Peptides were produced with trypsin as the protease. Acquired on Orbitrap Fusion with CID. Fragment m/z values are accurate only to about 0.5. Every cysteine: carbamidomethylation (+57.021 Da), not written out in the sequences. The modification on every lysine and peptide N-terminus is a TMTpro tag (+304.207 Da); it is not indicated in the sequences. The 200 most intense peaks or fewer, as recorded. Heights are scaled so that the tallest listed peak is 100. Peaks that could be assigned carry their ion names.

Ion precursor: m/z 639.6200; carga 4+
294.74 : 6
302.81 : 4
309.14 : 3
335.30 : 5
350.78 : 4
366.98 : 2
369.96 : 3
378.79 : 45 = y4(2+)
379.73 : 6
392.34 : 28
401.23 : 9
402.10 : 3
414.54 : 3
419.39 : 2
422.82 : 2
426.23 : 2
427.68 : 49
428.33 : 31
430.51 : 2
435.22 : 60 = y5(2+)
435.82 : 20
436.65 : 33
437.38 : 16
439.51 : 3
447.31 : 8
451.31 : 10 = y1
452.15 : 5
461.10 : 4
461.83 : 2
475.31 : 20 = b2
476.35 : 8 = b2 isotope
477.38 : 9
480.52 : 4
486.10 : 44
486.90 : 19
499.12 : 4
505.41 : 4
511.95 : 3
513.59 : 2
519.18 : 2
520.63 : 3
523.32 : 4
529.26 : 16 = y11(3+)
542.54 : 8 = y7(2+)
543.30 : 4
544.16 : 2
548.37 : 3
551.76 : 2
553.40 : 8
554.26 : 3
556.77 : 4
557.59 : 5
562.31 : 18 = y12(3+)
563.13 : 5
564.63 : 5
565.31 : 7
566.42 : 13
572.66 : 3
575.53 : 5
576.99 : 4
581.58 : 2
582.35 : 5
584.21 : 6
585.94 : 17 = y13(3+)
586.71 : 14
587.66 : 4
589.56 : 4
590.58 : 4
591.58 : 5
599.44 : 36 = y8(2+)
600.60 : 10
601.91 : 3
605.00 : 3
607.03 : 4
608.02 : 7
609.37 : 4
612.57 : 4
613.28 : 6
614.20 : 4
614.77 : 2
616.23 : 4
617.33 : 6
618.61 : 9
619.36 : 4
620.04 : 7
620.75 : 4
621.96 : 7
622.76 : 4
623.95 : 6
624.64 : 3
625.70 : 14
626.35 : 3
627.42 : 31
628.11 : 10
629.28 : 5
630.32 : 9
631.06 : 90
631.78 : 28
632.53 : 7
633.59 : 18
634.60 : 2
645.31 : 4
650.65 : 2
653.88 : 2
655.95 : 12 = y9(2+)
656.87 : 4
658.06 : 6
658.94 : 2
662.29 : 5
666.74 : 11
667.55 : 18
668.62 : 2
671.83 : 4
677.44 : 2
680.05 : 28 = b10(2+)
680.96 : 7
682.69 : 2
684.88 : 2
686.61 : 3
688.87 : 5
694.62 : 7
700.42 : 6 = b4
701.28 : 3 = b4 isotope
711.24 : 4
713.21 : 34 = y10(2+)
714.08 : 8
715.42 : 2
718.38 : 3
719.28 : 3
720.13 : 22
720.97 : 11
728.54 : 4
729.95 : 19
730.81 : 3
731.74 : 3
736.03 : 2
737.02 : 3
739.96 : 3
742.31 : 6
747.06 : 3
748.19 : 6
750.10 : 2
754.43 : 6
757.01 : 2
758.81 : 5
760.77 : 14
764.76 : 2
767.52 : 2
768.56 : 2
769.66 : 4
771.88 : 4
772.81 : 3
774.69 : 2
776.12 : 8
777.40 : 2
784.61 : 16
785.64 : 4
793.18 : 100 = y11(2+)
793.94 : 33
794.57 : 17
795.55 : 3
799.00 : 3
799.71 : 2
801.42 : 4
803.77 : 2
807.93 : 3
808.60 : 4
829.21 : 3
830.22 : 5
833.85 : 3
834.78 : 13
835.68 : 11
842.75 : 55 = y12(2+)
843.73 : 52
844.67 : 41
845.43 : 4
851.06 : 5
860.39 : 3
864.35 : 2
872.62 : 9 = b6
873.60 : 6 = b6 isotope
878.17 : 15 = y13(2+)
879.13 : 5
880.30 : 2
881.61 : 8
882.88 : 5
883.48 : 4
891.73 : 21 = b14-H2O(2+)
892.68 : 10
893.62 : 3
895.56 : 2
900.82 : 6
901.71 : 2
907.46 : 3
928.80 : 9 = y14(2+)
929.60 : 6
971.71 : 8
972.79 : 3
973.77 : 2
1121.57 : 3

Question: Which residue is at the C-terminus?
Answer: It is lysine (K).

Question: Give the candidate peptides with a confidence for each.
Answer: GLPQTAVCNLNITLPAHK
Confidence: high

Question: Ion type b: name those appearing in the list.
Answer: b2, b4, b6 and b10.